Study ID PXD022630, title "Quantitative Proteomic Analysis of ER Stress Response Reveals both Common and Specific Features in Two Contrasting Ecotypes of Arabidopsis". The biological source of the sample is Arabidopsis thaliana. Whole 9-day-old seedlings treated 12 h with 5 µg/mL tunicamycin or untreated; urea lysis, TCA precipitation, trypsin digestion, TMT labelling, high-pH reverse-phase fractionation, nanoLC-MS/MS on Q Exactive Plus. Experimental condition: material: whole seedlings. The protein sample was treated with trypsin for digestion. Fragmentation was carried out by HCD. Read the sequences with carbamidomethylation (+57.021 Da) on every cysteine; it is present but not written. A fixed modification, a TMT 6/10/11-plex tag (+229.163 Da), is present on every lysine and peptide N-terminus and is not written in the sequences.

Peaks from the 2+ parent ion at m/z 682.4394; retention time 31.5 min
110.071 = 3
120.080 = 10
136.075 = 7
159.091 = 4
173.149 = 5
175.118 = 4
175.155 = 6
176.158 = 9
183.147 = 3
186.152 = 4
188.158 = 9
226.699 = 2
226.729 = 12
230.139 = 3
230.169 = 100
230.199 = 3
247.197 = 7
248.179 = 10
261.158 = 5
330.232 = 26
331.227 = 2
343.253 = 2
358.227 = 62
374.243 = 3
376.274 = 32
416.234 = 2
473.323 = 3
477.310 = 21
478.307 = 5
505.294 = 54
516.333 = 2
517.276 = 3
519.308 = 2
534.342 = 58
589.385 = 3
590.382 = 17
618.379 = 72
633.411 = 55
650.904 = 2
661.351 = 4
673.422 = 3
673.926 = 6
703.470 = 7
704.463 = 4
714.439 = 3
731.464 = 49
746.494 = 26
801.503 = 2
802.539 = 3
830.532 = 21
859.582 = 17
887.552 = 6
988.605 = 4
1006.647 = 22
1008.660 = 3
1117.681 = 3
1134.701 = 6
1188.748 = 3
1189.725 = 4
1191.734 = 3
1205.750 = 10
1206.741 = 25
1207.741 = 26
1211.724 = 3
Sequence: QFLIVGTK
P(correct): 99%
Modifications: only the fixed ones | Formula: C59[13C]8H112N12[15N]2O15 | Precursor mass error: +0.1 ppm | Explained intensity: 74% | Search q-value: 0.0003 | From protein: Small ribosomal subunit protein uS2c (rps2, P56797) | Residues: 70-77
Annotation: 230.169: whole tag, 618.379: b3, 358.227: b1, 534.342: y3, 633.411: y4, 505.294: b2, 731.464: b4, 376.274: y1, 746.494: y5, 330.232: a1, 1006.647: y7, 830.532: b5, 859.582: y6, 590.382: a3, 120.080: imm F, 703.470: a4, 673.926: prec-NH3^2, 887.552: b6, 261.158: int FL, 988.605: b7, 704.463: a4 13C, 374.243: int FLI, 714.439: b4-NH3, 802.539: a5, 516.333: y3-H2O